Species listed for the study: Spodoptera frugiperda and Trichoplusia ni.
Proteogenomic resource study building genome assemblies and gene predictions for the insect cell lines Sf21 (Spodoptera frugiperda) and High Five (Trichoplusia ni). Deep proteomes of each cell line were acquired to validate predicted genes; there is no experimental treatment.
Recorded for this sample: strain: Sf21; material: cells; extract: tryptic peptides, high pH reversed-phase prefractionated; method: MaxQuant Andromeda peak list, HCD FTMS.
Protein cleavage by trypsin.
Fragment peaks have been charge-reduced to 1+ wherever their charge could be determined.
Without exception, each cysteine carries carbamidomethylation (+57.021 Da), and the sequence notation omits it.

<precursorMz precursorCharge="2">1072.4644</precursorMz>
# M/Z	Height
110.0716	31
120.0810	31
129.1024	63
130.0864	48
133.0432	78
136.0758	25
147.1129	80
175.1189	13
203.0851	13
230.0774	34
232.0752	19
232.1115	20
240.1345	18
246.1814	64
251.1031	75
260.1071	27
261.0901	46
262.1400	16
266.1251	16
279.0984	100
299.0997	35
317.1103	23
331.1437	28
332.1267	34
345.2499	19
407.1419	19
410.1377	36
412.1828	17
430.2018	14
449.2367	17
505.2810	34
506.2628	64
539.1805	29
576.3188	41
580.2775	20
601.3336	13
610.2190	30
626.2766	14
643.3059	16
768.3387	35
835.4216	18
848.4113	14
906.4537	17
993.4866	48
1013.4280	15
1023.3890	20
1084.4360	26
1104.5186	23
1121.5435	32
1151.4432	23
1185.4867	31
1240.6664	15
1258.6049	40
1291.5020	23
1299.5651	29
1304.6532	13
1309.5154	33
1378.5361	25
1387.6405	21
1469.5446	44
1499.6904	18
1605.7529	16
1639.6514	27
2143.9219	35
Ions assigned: imm. H = 110.0716, imm. F = 120.0810, y1-H2O = 129.1024, y1-NH3 = 130.0864, imm. C(cam) = 133.0432, imm. Y = 136.0758, y1 = 147.1129, internal AC = 232.0752, internal CV-CO = 232.1115, y2 = 246.1814, a2 = 251.1031, internal CV = 260.1071, b2-H2O = 261.0901, internal HQ = 266.1251, b2 = 279.0984, internal ACV = 331.1437, internal MEA = 332.1267, y3 = 345.2499, b3 = 410.1377, y4 = 505.2810, b4 = 539.1805, y5 = 576.3188, b5 = 610.2190, y7 = 835.4216, y8 = 906.4537, y9 = 993.4866, b8 = 1023.3890, y10-NH3 = 1104.5186, y10 = 1121.5435, b9 = 1151.4432, y11 = 1258.6049, b11-H2O = 1291.5020, b11 = 1309.5154, y12 = 1387.6405, b12 = 1469.5446, y14 = 1605.7529, b14 = 1639.6514, prec = 2143.9219
Putative peptide: DYMEAFEHQSACVACVVK, 99%
Error: -1.4 ppm
Explained intensity: 71%
Cleavages seen: 16 of 17
Measured neutral mass: 2142.914 Da